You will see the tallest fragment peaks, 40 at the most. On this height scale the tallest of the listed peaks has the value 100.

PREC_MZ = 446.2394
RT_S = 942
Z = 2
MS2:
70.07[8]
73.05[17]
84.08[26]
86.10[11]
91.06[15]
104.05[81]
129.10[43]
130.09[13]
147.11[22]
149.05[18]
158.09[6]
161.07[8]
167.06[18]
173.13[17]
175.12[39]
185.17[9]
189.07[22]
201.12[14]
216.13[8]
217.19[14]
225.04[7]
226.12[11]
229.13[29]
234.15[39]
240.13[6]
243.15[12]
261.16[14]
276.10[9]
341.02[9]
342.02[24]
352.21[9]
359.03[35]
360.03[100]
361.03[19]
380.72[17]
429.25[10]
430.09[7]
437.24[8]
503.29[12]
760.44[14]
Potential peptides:
  MGSINKNK (prob. 99%)
Molecular formula: C36H66N12O12S; Calculated monoisotopic mass: 890.4644 Da; Backbone bonds with an ion: 6 of 7; Species: Mus musculus; Stretches of unproven order: N5-K6
Labelled peaks:
- immonium K-NH3, 84.08
- immonium L/I, 86.10
- immonium M, 104.05
- y1-H2O, 129.10
- y1-NH3, 130.09
- y1, 147.11
- a2, 161.07
- b2, 189.07
- y2-H2O, 243.15
- y2, 261.16
- b3, 276.10
- y6²⁺, 352.21
- y7²⁺, 380.72
- parent-H2O²⁺, 437.24
- y4, 503.29
- y7, 760.44

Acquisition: The sample analysed here came from Mus musculus. Conditions of this sample: strain: NRAS-mutated mouse melanoma cells; material: cultured melanoma cells; medium: HAM F-12 with 10% fetal bovine serum; extract: anti-ARAF immunoprecipitation, on-bead tryptic digest. Peptides were generated by digestion with trypsin. Fragmentation: HCD; instrument: Q Exactive HF-X.